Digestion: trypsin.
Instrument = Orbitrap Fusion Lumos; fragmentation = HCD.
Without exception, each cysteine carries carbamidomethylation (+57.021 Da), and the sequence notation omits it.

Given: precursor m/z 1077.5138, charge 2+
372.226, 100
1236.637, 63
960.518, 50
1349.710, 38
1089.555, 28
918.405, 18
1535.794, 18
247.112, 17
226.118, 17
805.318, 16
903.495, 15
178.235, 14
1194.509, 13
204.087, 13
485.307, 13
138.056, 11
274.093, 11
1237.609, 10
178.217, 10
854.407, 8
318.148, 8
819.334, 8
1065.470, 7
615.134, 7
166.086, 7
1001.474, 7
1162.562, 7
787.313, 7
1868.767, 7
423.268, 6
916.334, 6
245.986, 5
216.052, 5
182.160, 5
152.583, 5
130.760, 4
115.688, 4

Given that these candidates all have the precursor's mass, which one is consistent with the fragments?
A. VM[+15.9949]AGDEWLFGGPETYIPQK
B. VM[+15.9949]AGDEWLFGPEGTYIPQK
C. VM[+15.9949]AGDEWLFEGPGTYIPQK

C: VM[+15.9949]AGDEWLFEGPGTYIPQK.

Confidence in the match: firm, 99%
Identified fragments: PQ internal (226.118), b2 (247.112), b3 (318.148), y3 (372.226), y4 (485.307), b7-H2O (787.313), b7 (805.318), b8-CH4SO (854.407), y8 (903.495), b8 (918.405), y9 (960.518), b9-CH4SO (1001.474), b9 (1065.470), y10 (1089.555), b10 (1194.509), y11 (1236.637), y12 (1349.710), y13 (1535.794)